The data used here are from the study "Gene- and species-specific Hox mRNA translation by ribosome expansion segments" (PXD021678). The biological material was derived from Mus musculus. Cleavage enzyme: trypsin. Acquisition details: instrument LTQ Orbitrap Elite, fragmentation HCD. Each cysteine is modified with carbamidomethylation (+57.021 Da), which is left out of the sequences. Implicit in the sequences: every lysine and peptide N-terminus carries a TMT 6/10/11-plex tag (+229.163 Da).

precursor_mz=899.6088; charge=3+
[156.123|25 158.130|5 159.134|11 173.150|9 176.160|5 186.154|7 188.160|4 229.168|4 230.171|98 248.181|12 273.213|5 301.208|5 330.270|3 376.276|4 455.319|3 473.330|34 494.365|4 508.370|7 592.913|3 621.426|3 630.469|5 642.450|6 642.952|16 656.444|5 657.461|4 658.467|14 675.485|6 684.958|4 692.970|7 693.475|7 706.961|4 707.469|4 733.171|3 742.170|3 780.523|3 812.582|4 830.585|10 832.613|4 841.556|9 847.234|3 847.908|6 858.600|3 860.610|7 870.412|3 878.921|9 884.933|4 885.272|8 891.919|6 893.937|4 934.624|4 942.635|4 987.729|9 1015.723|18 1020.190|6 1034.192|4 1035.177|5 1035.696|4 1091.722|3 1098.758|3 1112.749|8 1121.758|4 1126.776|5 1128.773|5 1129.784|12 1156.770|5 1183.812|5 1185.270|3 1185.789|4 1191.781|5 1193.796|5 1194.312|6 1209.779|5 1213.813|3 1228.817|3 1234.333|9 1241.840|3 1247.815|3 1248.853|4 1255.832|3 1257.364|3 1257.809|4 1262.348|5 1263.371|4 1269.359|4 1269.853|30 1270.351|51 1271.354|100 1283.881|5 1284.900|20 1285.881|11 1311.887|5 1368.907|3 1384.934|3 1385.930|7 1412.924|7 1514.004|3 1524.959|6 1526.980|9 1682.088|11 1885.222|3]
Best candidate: AKKPAGATPKKPK (high)
Modifications: only the fixed ones
Precursor error: +1.0 ppm
Matched intensity: 40%
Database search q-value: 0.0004
Residues whose order the peaks leave open: P4-A5, G6-A7, P9-K10
Fragment ions: y1 at 376.276, y2 at 473.330, y3 at 830.585, y5 at 1284.900, y5^2 at 642.952, y6 at 1385.930, y6^2 at 693.475, y8 at 1514.004, y10 at 1682.088, y10^2 at 841.556, y11^2 at 1020.190, b1 at 301.208, b2 at 658.467, b3 at 1015.723, b3^2 at 508.370, b5 at 1183.812, b7 at 1311.887, b7^2 at 656.444, b8 at 1412.924, b8^2 at 706.961, b11^2 at 1112.749, y2-H2O at 455.319, y3-H2O at 812.582, y6-NH3 at 1368.907, y6-NH3^2 at 684.958, a1 at 273.213, a2 at 630.469, a3 at 987.729, a7 at 1283.881, a8 at 1384.934, parent-NH3^3 at 893.937, tag ion at 230.171